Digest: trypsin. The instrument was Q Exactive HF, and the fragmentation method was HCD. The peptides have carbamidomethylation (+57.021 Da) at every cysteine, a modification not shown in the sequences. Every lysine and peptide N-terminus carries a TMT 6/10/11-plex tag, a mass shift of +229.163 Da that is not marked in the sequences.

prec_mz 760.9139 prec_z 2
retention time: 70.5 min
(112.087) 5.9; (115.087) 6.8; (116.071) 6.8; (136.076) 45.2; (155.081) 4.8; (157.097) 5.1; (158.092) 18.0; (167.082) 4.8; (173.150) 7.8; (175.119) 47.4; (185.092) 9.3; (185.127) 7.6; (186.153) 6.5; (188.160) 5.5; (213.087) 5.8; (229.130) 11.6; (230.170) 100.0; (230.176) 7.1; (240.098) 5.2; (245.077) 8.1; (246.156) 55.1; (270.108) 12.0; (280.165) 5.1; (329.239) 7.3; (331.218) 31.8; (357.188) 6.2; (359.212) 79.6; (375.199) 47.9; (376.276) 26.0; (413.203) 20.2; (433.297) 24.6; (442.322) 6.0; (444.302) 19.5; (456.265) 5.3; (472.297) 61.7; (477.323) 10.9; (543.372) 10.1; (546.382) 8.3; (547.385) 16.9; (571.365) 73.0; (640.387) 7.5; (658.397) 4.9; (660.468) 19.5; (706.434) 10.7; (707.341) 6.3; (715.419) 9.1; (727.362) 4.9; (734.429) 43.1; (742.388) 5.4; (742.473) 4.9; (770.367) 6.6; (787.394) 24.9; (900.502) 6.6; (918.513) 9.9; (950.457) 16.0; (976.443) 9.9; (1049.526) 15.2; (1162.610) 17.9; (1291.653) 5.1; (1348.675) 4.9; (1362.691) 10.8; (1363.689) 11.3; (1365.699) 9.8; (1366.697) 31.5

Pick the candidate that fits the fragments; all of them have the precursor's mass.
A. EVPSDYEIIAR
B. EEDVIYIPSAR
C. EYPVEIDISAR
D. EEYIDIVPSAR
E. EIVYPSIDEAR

The answer is E. Matching the b and y ions to the spectrum gives 4 for A, 4 for B, 4 for C, 4 for D and 12 for E.

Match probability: 0.99
What each peak is: 112.09 (imm. R-17); 136.08 (imm. Y); 157.10 (int(PS-28)); 158.09 (y1-17); 167.08 (int(PS-18)); 175.12 (y1); 185.09 (int(PS)); 229.13 (y2-17); 230.17 (tag ion); 245.08 (int(DE)); 246.16 (y2); 331.22 (a1); 357.19 (y3-18); 359.21 (b1); 375.20 (y3); 413.20 (int(PSID)); 444.30 (a2); 472.30 (b2); 543.37 (a3); 571.37 (b3); 706.43 (a4); 734.43 (b4); 770.37 (y7-17); 787.39 (y7); 900.50 (b6-18); 918.51 (b6); 950.46 (y8); 1049.53 (y9); 1162.61 (y10)